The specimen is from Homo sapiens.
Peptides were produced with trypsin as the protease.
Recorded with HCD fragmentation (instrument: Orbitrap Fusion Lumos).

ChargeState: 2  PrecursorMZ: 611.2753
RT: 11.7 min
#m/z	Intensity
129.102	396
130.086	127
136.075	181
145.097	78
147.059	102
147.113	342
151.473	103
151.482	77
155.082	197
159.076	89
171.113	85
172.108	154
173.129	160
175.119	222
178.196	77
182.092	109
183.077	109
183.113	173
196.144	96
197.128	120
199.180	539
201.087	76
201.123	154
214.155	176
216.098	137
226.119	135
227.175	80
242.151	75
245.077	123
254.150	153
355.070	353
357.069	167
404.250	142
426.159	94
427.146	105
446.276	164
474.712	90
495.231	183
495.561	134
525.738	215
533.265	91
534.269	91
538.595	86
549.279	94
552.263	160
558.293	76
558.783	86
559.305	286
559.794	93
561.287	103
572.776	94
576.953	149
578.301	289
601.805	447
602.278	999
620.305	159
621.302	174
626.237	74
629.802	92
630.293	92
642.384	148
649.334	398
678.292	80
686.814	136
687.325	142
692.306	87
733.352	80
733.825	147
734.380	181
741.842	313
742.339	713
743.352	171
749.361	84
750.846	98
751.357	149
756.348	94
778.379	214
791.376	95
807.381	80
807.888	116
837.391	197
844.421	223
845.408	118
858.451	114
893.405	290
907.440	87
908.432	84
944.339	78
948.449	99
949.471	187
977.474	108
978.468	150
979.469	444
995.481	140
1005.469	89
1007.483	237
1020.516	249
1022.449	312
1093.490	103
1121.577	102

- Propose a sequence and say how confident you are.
  QAEDEAC(pam)GSIK
Reliability: 90%

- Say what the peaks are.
  129.10 (y1-H2O); 130.09 (y1-NH3); 147.11 (y1); 172.11 (a2); 182.09 (b2-H2O); 183.08 (b2-NH3); 404.25 (y4); 426.16 (b4-H2O); 427.15 (b4-NH3); 578.30 (y5); 602.28 (prec-H2O 2+); 626.24 (b6-H2O); 649.33 (y6); 778.38 (y7); 893.41 (y8); 944.34 (b9-H2O); 1022.45 (y9); 1093.49 (y10)